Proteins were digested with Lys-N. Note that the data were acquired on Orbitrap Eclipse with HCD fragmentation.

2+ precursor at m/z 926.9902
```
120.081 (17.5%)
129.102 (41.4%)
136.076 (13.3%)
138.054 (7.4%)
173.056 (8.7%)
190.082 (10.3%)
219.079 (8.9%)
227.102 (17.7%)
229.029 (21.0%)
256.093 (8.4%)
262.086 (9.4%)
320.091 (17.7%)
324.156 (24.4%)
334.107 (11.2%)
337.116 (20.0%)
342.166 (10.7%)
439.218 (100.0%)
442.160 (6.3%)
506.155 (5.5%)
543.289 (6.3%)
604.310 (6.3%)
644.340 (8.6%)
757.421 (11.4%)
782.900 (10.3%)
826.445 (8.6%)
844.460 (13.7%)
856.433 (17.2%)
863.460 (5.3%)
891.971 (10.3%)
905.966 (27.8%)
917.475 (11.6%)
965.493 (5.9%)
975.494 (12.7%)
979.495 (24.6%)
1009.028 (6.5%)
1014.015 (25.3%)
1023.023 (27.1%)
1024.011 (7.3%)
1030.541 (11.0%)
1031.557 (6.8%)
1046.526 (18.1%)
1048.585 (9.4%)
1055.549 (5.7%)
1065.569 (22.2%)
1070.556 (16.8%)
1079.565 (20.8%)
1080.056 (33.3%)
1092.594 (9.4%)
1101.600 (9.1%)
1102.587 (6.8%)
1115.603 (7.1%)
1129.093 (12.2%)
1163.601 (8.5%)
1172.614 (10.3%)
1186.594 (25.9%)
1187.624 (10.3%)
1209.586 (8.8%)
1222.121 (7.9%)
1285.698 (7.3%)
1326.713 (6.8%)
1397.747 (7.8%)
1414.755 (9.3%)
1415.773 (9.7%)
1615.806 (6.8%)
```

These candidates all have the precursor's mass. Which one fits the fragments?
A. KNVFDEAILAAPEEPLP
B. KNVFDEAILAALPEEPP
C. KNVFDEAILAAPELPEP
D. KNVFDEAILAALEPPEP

D: KNVFDEAILAALEPPEP. Looking at matched b and y ions, we get 5 for A, 7 for B, 6 for C and 9 for D.

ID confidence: 0.99
Explained peaks:
120.081,immonium F
227.102,y(2)-H2O
324.156,y(3)-H2O
342.166,y(3)
439.218,y(4)
604.310,b(5)
917.475,b(8)
1030.541,b(9)
1031.557,y(10)-H2O
1101.600,b(10)
1172.614,b(11)
1285.698,b(12)
1397.747,b(13)-NH3
1414.755,b(13)